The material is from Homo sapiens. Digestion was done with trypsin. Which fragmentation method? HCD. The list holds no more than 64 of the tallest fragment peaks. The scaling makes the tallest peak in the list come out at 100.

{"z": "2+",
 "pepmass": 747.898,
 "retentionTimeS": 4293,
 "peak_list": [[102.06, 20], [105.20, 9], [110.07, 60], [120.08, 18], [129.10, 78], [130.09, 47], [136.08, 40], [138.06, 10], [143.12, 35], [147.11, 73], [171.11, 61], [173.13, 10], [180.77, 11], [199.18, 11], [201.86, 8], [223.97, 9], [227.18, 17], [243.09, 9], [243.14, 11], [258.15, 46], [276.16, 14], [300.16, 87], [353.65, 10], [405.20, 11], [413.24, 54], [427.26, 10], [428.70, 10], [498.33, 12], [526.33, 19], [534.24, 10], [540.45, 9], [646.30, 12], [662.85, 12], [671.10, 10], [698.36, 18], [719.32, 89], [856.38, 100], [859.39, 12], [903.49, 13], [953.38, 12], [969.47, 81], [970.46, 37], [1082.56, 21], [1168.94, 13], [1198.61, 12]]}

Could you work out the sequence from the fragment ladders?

The neutral mass is 1493.781 Da for the 2+ precursor at m/z 747.898.

Stepping through the y ions from the C-terminus, beginning from water plus a proton (19.018):
y1 147.11: +128.09 = K
y2 276.16: +129.05 = E
y3 405.20: +129.04 = E
y4 534.24: +129.04 = E
y6 719.32: +185.08 = possibly A + N, or G + Q
y7 856.38: +137.06 = H
y8 969.47: +113.09 = L/I
y9 1082.56: +113.09 = L/I
End of the y ladder to MH+: 412.23 = a gap of unknown composition

Series: b; read from: N-terminus; start: a proton (1.007):
b2 171.11: +170.10 = possibly A + V, or G + L/I
b3 300.16: +129.05 = E
b4 413.24: +113.08 = L/I
b5 526.33: +113.09 = L/I

That gives [170.10 Da]ELLLH[185.08 Da]EEEK; these steps do not settle the rest. I and L are not distinguished.

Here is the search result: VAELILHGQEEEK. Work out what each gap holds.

170.10 = VA (calculated 170.106)
185.08 = GQ (calculated 185.080)
The whole peptide comes to 1493.773 Da, against 1493.781 measured.

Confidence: 99%
Assignments: 102.06 imm(E), 110.07 imm(H), 129.10 y1-H2O, 130.09 y1-NH3, 143.12 a2, 147.11 y1, 171.11 b2, 199.18 internal LI-CO, 227.18 internal LI, 243.14 internal EL, 258.15 y2-H2O, 276.16 y2, 300.16 b3, 405.20 y3, 413.24 b4, 427.26 internal AELI, 428.70 y7^2, 498.33 a5, 526.33 b5, 534.24 y4, 662.85 y11^2, 698.36 y12^2, 719.32 y6, 856.38 y7, 969.47 y8, 1082.56 y9